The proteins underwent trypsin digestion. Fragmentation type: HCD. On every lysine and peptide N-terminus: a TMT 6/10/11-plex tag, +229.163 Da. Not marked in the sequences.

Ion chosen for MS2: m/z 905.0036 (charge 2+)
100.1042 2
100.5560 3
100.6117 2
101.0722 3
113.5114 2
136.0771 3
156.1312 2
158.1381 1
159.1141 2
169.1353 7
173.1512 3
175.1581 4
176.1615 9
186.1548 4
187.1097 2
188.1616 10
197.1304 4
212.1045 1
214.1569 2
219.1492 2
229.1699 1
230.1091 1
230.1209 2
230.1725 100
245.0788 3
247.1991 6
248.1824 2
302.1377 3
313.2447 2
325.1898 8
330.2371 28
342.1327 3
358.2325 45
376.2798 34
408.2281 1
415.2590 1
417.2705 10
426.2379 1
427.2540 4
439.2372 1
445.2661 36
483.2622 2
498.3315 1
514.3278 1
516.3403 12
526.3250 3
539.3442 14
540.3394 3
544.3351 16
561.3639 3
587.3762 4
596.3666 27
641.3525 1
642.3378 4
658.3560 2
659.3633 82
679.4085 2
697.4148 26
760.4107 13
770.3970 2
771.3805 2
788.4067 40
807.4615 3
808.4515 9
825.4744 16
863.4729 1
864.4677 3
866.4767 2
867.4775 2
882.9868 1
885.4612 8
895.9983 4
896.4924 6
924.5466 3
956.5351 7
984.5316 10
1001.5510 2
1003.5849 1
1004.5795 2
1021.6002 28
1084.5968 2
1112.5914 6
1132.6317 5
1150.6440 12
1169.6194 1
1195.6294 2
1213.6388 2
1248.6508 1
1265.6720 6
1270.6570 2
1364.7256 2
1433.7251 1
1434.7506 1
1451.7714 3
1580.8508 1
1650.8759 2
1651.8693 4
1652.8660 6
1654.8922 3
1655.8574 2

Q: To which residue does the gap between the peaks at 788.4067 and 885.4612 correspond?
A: Observed 97.0545, residue mass 97.0528, matched to proline (P).

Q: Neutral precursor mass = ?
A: A neutral mass of 1807.993 Da follows from (m/z − 1.00728) × 2.

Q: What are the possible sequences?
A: QSVDEPVQTGYK
Probability correct: 99%

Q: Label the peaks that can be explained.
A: 376.2798 is y1; 539.3442 is y2; 596.3666 is y3; 697.4148 is y4; 825.4744 is y5; 924.5466 is y6; 1021.6002 is y7; 1150.6440 is y8; 1265.6720 is y9; 1451.7714 is y11; 358.2325 is b1; 445.2661 is b2; 544.3351 is b3; 659.3633 is b4; 788.4067 is b5; 885.4612 is b6; 984.5316 is b7; 1112.5914 is b8; 1213.6388 is b9; 1270.6570 is b10; 1433.7251 is b11; 679.4085 is y4-H2O; 807.4615 is y5-H2O; 808.4515 is y5-NH3; 1003.5849 is y7-H2O; 1004.5795 is y7-NH3; 1132.6317 is y8-H2O; 1248.6508 is y9-NH3; 1434.7506 is y11-NH3; 427.2540 is b2-H2O; 526.3250 is b3-H2O; 641.3525 is b4-H2O; 642.3378 is b4-NH3; 770.3970 is b5-H2O; 771.3805 is b5-NH3; 1195.6294 is b9-H2O; 330.2371 is a1; 417.2705 is a2; 516.3403 is a3; 760.4107 is a5; 956.5351 is a7; 1084.5968 is a8; 895.9983 is precursor-H2O^2; 896.4924 is precursor-NH3^2; 159.1141 is internal SV-CO; 169.1353 is internal PV-CO; 187.1097 is internal SV; 197.1304 is internal PV; 245.0788 is internal DE; 302.1377 is internal SVD; 325.1898 is internal PVQ; 342.1327 is internal DEP; 426.2379 is internal PVQT; 483.2622 is internal PVQTG; 101.0722 is imm(Q); 136.0771 is imm(Y); 230.1725 is cleaved tag

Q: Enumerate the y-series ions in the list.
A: y1, y2, y3, y4, y5, y6, y7, y8, y9 and y11.

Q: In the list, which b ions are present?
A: b1, b2, b3, b4, b5, b6, b7, b8, b9, b10 and b11.

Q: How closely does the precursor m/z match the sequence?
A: The calculated m/z comes out at 904.9934, for an error of +11.3 ppm.

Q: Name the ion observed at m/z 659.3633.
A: Peak at m/z 659.3633, assigned b4: the first 4 residues (QSVD), charge 1+.